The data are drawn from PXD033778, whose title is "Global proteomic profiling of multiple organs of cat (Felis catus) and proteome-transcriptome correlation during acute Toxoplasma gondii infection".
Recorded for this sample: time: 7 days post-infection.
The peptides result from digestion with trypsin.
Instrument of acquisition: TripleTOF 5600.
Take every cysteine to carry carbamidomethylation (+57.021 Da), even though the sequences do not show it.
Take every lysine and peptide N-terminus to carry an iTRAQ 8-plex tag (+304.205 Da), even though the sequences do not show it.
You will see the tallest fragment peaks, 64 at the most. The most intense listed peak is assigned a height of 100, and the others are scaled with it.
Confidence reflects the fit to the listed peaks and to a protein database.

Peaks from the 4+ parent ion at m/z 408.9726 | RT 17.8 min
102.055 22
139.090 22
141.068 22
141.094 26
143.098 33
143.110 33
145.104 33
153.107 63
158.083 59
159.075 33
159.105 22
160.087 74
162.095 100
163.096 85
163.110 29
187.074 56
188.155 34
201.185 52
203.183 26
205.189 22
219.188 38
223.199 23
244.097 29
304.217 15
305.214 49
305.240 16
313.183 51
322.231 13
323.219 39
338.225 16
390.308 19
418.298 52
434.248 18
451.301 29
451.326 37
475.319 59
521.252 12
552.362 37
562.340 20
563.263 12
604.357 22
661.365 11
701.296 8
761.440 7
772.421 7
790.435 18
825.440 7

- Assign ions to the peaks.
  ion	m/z
y1+ +K	451.326
y2+ +T	552.362
b1+ +L	418.298
b2+ +G	475.319
b3+ +E	604.357
b5+ +GE	790.435
y5-H2O+	825.440
b5-H2O+	772.421
a1+	390.308
imm E	102.055
tag ion	305.214

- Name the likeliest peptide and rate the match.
  LGEGEGSM[+15.9949]TK - 0.99

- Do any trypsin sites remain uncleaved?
  No.

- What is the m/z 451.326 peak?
  m/z 451.326: y1+, the last residue (K), charge 1+.

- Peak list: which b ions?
  b1, b2, b3 and b5.